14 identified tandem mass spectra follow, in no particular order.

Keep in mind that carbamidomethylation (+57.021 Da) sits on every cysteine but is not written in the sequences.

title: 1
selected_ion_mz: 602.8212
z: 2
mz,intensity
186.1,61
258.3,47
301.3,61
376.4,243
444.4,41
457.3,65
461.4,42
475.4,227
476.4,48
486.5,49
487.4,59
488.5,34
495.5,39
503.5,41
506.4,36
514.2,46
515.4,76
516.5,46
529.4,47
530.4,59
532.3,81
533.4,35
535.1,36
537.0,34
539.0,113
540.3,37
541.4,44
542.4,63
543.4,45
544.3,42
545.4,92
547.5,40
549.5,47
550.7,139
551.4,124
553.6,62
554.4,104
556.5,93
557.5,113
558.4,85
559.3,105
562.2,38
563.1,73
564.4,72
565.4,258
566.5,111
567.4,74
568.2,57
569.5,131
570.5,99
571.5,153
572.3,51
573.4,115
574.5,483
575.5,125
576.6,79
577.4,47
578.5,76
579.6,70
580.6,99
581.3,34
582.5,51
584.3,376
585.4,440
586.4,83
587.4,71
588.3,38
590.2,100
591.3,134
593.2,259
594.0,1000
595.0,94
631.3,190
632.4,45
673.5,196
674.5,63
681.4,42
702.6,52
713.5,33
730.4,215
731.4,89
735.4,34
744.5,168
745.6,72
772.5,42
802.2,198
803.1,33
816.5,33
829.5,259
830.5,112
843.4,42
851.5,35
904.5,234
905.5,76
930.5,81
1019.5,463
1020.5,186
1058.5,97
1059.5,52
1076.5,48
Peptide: GKDCAVVVTQK
Match confidence: 99%
Mods: only the fixed ones
Explained intensity: 47%
Bonds covered: 9 of 10
Observed mass: 1203.628 Da
Assignments: 186.1 (b2), 301.3 (b3), 376.4 (y3), 457.3 (y4-H2O), 461.4 (b4), 475.4 (y4), 476.4 (y4 iso1), 514.2 (b5-H2O), 532.3 (b5), 533.4 (b5 iso1), 574.5 (y5), 575.5 (y5 iso1), 594.0 (p-H2O²⁺), 631.3 (b6), 632.4 (b6 iso1), 673.5 (y6), 674.5 (y6 iso1), 730.4 (b7), 731.4 (b7 iso1), 744.5 (y7), 745.6 (y7 iso1), 829.5 (b8), 830.5 (b8 iso1), 904.5 (y8), 905.5 (y8 iso1), 930.5 (b9), 1019.5 (y9), 1020.5 (y9 iso1), 1058.5 (b10), 1059.5 (b10 iso1)

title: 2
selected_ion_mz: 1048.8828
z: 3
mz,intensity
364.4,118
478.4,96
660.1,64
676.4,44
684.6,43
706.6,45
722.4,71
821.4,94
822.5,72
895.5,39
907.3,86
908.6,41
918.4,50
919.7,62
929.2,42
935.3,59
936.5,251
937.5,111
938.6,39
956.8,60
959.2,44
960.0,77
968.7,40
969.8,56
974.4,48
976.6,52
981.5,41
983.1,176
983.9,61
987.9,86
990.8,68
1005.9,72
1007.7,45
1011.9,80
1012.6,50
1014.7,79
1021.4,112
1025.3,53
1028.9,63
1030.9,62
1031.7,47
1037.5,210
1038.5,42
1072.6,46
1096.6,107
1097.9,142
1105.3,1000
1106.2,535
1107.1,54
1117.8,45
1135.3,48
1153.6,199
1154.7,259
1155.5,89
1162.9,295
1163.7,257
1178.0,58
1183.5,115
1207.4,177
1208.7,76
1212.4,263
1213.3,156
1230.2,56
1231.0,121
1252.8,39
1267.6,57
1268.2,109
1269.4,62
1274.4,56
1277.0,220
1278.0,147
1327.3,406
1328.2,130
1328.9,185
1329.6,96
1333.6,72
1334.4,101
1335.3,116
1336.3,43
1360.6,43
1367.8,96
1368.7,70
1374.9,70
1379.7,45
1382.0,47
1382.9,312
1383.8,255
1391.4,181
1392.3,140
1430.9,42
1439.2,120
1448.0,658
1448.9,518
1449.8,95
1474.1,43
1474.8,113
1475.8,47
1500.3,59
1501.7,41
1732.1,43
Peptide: LHLQTEVDPSLVGGMTVTIGDKFIDMSLK
Match confidence: 99%
Mods: none
Explained intensity: 38%
Bonds covered: 12 of 28
Observed mass: 3143.627 Da
Assignments: 364.4 (b3), 478.4 (y4), 722.4 (b6), 821.4 (b7), 907.3 (y17²⁺), 918.4 (b8-H2O), 936.5 (b8), 937.5 (b8 iso1), 981.5 (y8), 1025.3 (b20²⁺), 1096.6 (y9), 1105.3 (y21²⁺), 1153.6 (y10), 1162.9 (y22²⁺), 1212.4 (y23²⁺), 1277.0 (b24²⁺ or y24²⁺), 1327.3 (y25²⁺), 1334.4 (b25²⁺), 1367.8 (y12), 1368.7 (y12 iso1), 1391.4 (y26²⁺), 1448.0 (y27²⁺)

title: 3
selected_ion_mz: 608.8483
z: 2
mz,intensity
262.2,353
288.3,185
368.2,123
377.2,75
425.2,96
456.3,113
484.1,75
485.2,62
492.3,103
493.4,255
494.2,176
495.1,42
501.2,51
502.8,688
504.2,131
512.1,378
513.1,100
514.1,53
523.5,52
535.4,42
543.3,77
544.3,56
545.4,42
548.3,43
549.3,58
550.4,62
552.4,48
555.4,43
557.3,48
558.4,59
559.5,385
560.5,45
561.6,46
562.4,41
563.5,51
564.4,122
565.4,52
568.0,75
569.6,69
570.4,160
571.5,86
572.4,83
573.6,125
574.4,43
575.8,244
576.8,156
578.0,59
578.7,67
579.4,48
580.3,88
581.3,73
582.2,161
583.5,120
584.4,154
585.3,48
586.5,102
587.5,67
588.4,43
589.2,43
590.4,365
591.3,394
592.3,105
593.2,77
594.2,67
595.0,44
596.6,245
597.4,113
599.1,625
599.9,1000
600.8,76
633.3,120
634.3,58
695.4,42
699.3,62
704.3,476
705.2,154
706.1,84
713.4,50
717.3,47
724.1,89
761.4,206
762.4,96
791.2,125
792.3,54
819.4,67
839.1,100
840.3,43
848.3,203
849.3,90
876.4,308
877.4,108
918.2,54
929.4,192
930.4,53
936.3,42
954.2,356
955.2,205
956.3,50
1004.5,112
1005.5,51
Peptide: VLKDKESELR
Match confidence: 99%
Mods: none
Explained intensity: 31%
Bonds covered: 7 of 9
Observed mass: 1215.682 Da
Assignments: 288.3 (y2), 456.3 (b4), 502.8 (y8²⁺), 504.2 (y4), 559.5 (y9²⁺), 584.4 (b5), 585.3 (b5 iso1), 599.9 (p-H2O²⁺), 633.3 (y5), 634.3 (y5 iso1), 695.4 (b6-H2O), 713.4 (b6), 761.4 (y6), 762.4 (y6 iso1), 876.4 (y7), 877.4 (y7 iso1), 929.4 (b8), 930.4 (b8 iso1), 1004.5 (y8), 1005.5 (y8 iso1)

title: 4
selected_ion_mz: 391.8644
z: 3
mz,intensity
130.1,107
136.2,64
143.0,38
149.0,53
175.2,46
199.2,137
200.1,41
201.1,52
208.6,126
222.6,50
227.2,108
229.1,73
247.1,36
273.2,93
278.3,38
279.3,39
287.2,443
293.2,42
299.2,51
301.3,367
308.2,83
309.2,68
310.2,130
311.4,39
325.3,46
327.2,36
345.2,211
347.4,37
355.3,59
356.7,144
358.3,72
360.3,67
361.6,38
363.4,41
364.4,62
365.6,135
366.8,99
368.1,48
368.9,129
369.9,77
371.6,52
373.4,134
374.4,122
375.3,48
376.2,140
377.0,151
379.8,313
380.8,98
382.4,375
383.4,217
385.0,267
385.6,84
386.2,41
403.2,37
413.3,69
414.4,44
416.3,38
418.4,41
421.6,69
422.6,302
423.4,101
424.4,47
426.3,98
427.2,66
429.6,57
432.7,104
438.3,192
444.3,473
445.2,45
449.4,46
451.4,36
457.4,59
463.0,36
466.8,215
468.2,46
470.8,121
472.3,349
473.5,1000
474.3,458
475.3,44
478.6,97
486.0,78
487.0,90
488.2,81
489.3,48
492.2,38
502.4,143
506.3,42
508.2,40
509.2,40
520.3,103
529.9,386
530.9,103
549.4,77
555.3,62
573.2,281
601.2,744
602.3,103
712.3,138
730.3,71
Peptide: KSEVEYQYK
Match confidence: 98%
Mods: none
Explained intensity: 30%
Bonds covered: 5 of 8
Observed mass: 1172.571 Da
Assignments: 130.1 (y1-NH3), 136.2 (imm. Y), 199.2 (b2-NH3), 287.2 (b5²⁺), 301.3 (y4²⁺), 310.2 (y2), 327.2 (b3-H2O), 345.2 (b3), 365.6 (y5²⁺), 368.9 (b6²⁺), 432.7 (b7²⁺), 438.3 (y3), 444.3 (b4), 445.2 (b4 iso1), 573.2 (b5), 601.2 (y4), 602.3 (y4 iso1), 730.3 (y5)

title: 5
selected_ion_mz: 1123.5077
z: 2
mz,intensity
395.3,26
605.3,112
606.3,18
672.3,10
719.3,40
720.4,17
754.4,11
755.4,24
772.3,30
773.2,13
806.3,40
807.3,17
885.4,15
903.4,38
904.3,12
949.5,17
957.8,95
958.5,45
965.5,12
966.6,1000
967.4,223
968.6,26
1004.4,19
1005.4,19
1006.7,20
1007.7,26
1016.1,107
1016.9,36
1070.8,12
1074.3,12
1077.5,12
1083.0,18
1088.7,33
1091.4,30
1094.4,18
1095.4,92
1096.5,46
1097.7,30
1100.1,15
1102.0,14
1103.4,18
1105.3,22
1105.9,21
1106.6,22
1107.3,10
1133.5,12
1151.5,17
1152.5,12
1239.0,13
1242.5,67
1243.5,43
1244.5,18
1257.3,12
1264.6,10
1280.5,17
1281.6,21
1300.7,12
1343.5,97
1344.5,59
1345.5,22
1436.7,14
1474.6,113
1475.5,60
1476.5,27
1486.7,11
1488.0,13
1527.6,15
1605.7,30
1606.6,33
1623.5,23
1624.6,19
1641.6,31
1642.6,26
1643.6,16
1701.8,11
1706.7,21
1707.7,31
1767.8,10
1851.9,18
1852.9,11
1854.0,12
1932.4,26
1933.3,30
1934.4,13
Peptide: TNVPQTMMTFECSNPIYGR
Match confidence: 99%
Mods: only the fixed ones
Explained intensity: 66%
Bonds covered: 11 of 18
Observed mass: 2245.001 Da
Assignments: 605.3 (y5), 606.3 (y5 iso1), 719.3 (y6), 720.4 (y6 iso1), 755.4 (b7-NH3), 772.3 (b7), 773.2 (b7 iso1), 806.3 (y7), 807.3 (y7 iso1), 903.4 (b8), 904.3 (b8 iso1), 957.8 (y16-H2O²⁺ or y16-NH3²⁺), 966.6 (y16²⁺ or y8), 1004.4 (b9), 1016.1 (y17²⁺), 1095.4 (y9), 1096.5 (y9 iso1), 1242.5 (y10), 1243.5 (y10 iso1), 1280.5 (b11), 1343.5 (y11), 1344.5 (y11 iso1), 1474.6 (y12), 1475.5 (y12 iso1), 1605.7 (y13), 1606.6 (y13 iso1), 1623.5 (b14-H2O), 1641.6 (b14), 1642.6 (b14 iso1), 1706.7 (y14)

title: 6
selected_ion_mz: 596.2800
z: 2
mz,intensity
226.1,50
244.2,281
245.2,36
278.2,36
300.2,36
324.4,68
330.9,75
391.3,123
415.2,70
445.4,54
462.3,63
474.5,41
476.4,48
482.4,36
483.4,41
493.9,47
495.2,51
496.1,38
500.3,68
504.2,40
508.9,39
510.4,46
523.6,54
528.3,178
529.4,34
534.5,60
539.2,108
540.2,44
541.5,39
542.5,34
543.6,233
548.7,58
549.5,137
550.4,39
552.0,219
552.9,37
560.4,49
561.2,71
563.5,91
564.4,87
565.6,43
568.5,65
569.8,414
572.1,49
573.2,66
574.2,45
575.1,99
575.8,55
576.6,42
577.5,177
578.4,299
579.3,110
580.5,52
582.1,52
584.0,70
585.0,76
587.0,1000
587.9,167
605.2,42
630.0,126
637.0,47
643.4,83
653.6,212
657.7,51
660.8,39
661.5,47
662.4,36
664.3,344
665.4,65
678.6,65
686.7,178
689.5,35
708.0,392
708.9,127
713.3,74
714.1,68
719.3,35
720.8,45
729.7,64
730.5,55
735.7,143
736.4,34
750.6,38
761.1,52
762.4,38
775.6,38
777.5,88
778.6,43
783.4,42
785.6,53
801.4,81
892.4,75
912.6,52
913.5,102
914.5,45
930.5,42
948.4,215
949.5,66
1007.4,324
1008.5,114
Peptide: AIDDLDSAM[Oxidation]PK
Match confidence: 99%
Mods: oxidation on M9
Explained intensity: 37%
Bonds covered: 8 of 10
Observed mass: 1190.545 Da
Assignments: 244.2 (y2), 300.2 (b3), 391.3 (y3), 415.2 (b4), 462.3 (y4), 528.3 (b5), 529.4 (b5 iso1), 552.0 (y10-H2O²⁺), 587.0 (p-H2O²⁺), 643.4 (b6), 664.3 (y6), 665.4 (y6 iso1), 777.5 (y7), 778.6 (y7 iso1), 783.4 (b8-H2O), 801.4 (b8), 892.4 (y8), 930.5 (b9-H2O), 948.4 (b9), 949.5 (b9 iso1), 1007.4 (y9), 1008.5 (y9 iso1)

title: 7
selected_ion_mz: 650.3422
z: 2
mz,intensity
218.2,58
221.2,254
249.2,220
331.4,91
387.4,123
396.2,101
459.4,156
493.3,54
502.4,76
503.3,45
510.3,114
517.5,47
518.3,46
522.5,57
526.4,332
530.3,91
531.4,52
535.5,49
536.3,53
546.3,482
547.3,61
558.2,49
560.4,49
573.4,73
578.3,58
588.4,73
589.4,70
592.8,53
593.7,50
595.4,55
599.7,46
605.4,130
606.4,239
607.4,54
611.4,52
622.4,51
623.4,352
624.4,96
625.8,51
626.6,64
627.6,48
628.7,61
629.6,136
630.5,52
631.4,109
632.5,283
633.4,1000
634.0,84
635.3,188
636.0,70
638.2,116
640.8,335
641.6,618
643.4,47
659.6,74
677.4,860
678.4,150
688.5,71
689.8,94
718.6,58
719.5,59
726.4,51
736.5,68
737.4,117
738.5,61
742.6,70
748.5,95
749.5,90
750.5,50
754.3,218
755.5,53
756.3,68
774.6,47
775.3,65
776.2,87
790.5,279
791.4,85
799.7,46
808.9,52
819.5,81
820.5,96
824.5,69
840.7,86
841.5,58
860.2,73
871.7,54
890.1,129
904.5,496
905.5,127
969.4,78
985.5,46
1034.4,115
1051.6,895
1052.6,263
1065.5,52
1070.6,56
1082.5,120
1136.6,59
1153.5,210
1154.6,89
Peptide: TFFNLMSQIAK
Match confidence: 99%
Mods: none
Explained intensity: 57%
Bonds covered: 9 of 10
Observed mass: 1298.670 Da
Assignments: 218.2 (y2), 221.2 (a2), 249.2 (b2), 331.4 (y3), 396.2 (b3), 459.4 (y4), 493.3 (b4-NH3), 510.3 (b4), 526.4 (y9²⁺), 546.3 (y5), 547.3 (y5 iso1), 605.4 (b5-H2O), 606.4 (b5-NH3), 607.4 (b5-NH3 iso1), 623.4 (b5), 624.4 (b5 iso1), 641.6 (p-H2O²⁺), 677.4 (y6), 678.4 (y6 iso1), 736.5 (b6-H2O), 737.4 (b6-NH3), 738.5 (b6-NH3 iso1), 754.3 (b6), 790.5 (y7), 791.4 (y7 iso1), 824.5 (b7-NH3), 904.5 (y8), 905.5 (y8 iso1), 969.4 (b8), 1051.6 (y9), 1052.6 (y9 iso1), 1065.5 (b9-NH3), 1082.5 (b9), 1136.6 (b10-NH3), 1153.5 (b10), 1154.6 (b10 iso1)

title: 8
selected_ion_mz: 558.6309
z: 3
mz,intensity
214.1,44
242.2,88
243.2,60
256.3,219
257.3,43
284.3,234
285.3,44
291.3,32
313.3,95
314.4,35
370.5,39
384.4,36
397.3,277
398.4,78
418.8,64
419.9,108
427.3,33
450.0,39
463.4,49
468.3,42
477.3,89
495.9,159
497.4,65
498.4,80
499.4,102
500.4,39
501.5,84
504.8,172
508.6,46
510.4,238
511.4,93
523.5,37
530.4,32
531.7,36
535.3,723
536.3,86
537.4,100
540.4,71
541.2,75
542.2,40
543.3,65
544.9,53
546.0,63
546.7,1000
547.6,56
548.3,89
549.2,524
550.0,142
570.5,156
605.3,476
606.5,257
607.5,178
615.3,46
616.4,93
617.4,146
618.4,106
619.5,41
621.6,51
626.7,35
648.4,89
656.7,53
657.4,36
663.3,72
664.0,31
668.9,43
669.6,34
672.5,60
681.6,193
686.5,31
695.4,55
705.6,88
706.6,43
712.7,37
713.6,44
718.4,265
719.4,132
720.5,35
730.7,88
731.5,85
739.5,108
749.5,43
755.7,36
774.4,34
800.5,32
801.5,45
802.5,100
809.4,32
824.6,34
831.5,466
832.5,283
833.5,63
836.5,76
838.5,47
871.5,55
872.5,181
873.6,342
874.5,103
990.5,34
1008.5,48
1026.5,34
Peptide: VNVPETVVSTLPSGM[Oxidation]K
Match confidence: 90%
Mods: oxidation on M15
Explained intensity: 17%
Bonds covered: 7 of 15
Observed mass: 1672.871 Da
Assignments: 214.1 (b2), 313.3 (b3), 419.9 (b8²⁺), 504.8 (b10-H2O²⁺), 535.3 (y5), 536.3 (y5 iso1), 570.5 (b11²⁺), 648.4 (y6), 681.6 (y13²⁺), 739.5 (b7), 749.5 (y7), 836.5 (y8), 838.5 (b8), 1026.5 (b10)

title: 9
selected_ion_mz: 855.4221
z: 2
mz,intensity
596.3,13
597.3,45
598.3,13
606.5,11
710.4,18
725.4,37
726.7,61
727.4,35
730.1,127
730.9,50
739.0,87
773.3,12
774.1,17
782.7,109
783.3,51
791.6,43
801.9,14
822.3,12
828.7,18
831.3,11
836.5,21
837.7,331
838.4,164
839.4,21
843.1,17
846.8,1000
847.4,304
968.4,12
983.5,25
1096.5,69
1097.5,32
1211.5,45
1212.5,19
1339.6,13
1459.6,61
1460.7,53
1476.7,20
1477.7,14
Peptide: QEIKDIEEGRYDSK
Match confidence: 99%
Mods: none
Explained intensity: 75%
Bonds covered: 6 of 13
Observed mass: 1708.830 Da
Assignments: 596.3 (b5-H2O), 597.3 (b5-NH3), 598.3 (b5-NH3 iso1), 710.4 (b6-NH3), 725.4 (y6), 727.4 (b6), 739.0 (b12²⁺), 782.7 (b13²⁺ or y13-H2O²⁺), 791.6 (y13²⁺), 836.5 (y7-H2O), 838.4 (b7-H2O), 846.8 (p-H2O²⁺), 847.4 (p-NH3²⁺), 968.4 (b8-NH3), 983.5 (y8), 1096.5 (y9), 1097.5 (y9 iso1), 1211.5 (y10), 1212.5 (y10 iso1), 1459.6 (b12-NH3), 1460.7 (b12-NH3 iso1), 1476.7 (b12), 1477.7 (b12 iso1)

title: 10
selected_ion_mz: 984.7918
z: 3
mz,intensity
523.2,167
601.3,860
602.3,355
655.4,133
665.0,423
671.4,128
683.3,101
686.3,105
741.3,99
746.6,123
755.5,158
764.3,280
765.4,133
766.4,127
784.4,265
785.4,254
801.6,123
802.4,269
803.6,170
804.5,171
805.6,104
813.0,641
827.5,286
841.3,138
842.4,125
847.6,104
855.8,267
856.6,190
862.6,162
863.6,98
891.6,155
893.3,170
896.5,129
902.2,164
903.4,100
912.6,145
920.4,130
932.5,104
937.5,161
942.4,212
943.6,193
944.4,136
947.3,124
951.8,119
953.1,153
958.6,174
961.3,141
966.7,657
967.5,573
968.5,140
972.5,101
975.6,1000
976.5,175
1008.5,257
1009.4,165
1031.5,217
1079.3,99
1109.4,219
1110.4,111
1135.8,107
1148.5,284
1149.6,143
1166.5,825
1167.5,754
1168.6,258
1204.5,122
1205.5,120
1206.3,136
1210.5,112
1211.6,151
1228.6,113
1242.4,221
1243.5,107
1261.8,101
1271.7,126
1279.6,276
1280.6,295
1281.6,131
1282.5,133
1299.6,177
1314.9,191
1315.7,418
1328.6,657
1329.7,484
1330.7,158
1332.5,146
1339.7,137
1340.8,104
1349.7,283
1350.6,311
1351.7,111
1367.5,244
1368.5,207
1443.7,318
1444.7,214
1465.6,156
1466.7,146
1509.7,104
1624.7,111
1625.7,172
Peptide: CYSSGKPNGQYGPIDPSLETSYGFLSK
Match confidence: 99%
Mods: only the fixed ones
Explained intensity: 22%
Bonds covered: 9 of 26
Observed mass: 2951.354 Da
Assignments: 665.0 (y12²⁺), 683.3 (b6), 755.5 (b14²⁺), 801.6 (y7), 813.0 (b15²⁺), 827.5 (y15²⁺), 937.5 (y17²⁺), 1031.5 (y9), 1079.3 (b10), 1135.8 (y21²⁺), 1242.4 (b11), 1243.5 (b11 iso1), 1271.7 (y24²⁺), 1282.5 (b12-NH3), 1299.6 (b12), 1328.6 (y12), 1329.7 (y12 iso1), 1443.7 (y13), 1444.7 (y13 iso1), 1509.7 (b14), 1624.7 (b15)

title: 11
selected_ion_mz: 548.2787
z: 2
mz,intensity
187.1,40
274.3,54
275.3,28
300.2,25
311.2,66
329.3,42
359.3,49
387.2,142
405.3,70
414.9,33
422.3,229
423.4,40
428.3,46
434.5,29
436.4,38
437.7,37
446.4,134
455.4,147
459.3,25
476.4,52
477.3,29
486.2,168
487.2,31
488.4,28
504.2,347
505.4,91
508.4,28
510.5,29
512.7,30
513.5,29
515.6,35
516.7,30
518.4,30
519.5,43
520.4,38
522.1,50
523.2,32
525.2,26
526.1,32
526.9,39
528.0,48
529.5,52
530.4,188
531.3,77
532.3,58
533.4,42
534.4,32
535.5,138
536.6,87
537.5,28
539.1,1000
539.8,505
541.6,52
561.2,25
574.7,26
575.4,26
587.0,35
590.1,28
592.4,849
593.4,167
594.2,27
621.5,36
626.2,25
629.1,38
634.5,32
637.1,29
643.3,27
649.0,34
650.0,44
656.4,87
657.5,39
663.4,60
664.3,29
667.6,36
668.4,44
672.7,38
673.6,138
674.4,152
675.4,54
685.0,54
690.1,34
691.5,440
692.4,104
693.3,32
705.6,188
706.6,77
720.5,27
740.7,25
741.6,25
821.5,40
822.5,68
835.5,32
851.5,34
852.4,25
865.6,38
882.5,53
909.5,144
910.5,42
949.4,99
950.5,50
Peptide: ADSMVGLFQK
Match confidence: 99%
Mods: none
Explained intensity: 57%
Bonds covered: 8 of 9
Observed mass: 1094.543 Da
Assignments: 187.1 (b2), 387.2 (b4-H2O), 422.3 (y3), 423.4 (y3 iso1), 446.4 (y8-H2O²⁺), 455.4 (y8²⁺), 486.2 (b5-H2O), 487.2 (b5-H2O iso1), 504.2 (b5), 505.4 (b5 iso1), 535.5 (y4), 539.1 (p-H2O²⁺), 575.4 (y5-NH3), 592.4 (y5), 593.4 (y5 iso1), 656.4 (b7-H2O), 657.5 (b7-H2O iso1), 674.4 (b7), 675.4 (b7 iso1), 691.5 (y6), 692.4 (y6 iso1), 821.5 (b8), 822.5 (y7), 909.5 (y8), 910.5 (y8 iso1), 949.4 (b9), 950.5 (b9 iso1)

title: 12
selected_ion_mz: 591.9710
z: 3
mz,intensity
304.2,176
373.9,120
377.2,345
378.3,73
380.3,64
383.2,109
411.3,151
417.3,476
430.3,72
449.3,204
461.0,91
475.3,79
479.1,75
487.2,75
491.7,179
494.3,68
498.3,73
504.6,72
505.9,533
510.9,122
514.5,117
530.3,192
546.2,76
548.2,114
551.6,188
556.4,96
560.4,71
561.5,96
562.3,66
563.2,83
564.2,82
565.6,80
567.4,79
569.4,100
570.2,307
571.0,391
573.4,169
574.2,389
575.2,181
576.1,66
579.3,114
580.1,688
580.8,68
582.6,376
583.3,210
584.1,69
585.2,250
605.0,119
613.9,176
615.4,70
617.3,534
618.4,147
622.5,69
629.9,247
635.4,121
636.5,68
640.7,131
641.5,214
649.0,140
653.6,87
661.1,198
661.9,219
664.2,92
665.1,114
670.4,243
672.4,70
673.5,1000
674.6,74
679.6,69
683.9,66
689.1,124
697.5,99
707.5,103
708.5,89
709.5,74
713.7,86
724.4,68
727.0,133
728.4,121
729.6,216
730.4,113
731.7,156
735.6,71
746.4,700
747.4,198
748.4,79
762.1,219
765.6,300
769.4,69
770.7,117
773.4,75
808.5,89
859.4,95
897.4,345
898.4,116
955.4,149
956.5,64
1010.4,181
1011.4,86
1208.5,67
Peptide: EDALSRDQIESLLER
Match confidence: 99%
Mods: none
Explained intensity: 41%
Bonds covered: 11 of 14
Observed mass: 1772.891 Da
Assignments: 304.2 (y2), 373.9 (y6²⁺), 417.3 (y3), 430.3 (y7²⁺), 449.3 (b8-H2O²⁺ or y11³⁺), 494.3 (y8²⁺), 498.3 (b5-H2O), 505.9 (b9-H2O²⁺), 510.9 (y13³⁺), 530.3 (y4), 551.6 (y9²⁺), 570.2 (b10-H2O²⁺), 579.3 (b10²⁺), 613.9 (b11-H2O²⁺), 617.3 (y5), 618.4 (y5 iso1), 629.9 (y10²⁺), 670.4 (b12-H2O²⁺), 672.4 (b6), 673.5 (y11²⁺), 679.6 (b12²⁺), 727.0 (b13-H2O²⁺), 728.4 (y6-H2O), 746.4 (y6), 747.4 (y6 iso1), 765.6 (y13²⁺), 769.4 (b7-H2O), 859.4 (y7)

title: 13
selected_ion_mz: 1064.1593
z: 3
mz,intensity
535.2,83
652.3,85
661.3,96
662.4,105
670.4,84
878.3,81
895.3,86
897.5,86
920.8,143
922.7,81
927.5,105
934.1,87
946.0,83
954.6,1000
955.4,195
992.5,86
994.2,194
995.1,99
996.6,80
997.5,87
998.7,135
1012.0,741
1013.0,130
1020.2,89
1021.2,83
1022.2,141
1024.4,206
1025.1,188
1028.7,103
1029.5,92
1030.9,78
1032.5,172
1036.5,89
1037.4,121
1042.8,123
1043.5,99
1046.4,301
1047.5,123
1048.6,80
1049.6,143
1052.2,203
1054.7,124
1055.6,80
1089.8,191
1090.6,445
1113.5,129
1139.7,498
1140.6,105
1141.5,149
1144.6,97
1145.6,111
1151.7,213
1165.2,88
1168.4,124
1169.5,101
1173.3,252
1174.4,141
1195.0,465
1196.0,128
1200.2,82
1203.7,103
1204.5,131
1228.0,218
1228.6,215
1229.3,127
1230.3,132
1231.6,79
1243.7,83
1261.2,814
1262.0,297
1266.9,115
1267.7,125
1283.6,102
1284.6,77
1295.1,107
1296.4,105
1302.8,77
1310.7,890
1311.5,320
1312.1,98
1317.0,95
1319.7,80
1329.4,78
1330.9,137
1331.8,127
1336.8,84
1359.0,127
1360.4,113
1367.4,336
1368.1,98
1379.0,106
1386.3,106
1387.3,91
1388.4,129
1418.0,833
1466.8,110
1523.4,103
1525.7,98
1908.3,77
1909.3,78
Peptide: EAGVTIVNEVGVDPGIDHMLAM[Oxidation]ECFDEVK
Match confidence: 90%
Mods: oxidation on M22
Explained intensity: 40%
Bonds covered: 11 of 28
Observed mass: 3189.456 Da
Assignments: 652.3 (b7-H2O), 670.4 (b7), 954.6 (y16²⁺), 1012.0 (y17²⁺), 1024.4 (b20²⁺), 1139.7 (y20²⁺), 1144.6 (y9), 1168.4 (b12), 1169.5 (b12 iso1), 1195.0 (y21-H2O²⁺), 1204.5 (y21²⁺), 1261.2 (y22²⁺), 1283.6 (b13), 1284.6 (b13 iso1), 1310.7 (y23²⁺), 1367.4 (y24²⁺), 1388.4 (y11), 1418.0 (y25²⁺), 1525.7 (y12)

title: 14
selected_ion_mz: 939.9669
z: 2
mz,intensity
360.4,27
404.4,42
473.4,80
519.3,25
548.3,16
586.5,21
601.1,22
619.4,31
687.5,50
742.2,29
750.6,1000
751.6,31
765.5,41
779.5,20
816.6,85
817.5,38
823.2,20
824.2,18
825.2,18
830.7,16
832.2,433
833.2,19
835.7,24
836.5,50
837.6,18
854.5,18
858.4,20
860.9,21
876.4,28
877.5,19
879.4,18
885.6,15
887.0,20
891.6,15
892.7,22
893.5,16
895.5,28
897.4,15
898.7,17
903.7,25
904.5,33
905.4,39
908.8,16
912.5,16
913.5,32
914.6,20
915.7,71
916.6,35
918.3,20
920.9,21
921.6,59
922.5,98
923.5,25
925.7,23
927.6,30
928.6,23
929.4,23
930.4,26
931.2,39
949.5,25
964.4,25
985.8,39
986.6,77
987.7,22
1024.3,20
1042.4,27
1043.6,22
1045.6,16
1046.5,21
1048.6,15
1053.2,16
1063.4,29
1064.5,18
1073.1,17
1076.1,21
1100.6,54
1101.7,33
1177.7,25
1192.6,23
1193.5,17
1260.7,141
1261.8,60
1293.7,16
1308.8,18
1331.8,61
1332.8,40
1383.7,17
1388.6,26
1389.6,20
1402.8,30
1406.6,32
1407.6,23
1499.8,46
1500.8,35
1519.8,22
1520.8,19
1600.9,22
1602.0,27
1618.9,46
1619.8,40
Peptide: TDYPAACNAVETILVNK
Match confidence: 99%
Mods: only the fixed ones
Explained intensity: 65%
Bonds covered: 14 of 16
Observed mass: 1877.919 Da
Assignments: 360.4 (y3), 473.4 (y4), 586.5 (y5), 619.4 (b6), 687.5 (y6), 750.6 (y14²⁺), 779.5 (b7), 816.6 (y7), 817.5 (y7 iso1), 832.2 (y15²⁺), 876.4 (b8-NH3), 877.5 (b8-NH3 iso1), 915.7 (y8), 916.6 (y8 iso1), 964.4 (b9), 986.6 (y9), 987.7 (y9 iso1), 1046.5 (b10-NH3), 1100.6 (y10), 1101.7 (y10 iso1), 1192.6 (b11), 1193.5 (b11 iso1), 1260.7 (y11), 1261.8 (y11 iso1), 1293.7 (b12), 1331.8 (y12), 1332.8 (y12 iso1), 1388.6 (b13-H2O), 1402.8 (y13), 1406.6 (b13), 1407.6 (b13 iso1), 1499.8 (y14), 1500.8 (y14 iso1), 1519.8 (b14), 1520.8 (b14 iso1), 1600.9 (b15-H2O), 1618.9 (b15), 1619.8 (b15 iso1)

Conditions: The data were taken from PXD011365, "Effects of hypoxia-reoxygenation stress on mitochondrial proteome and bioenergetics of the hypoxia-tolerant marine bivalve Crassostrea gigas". The biological material was derived from Magallana gigas. Digestion: trypsin. Fragment masses are of low resolution, good to about 0.5 m/z.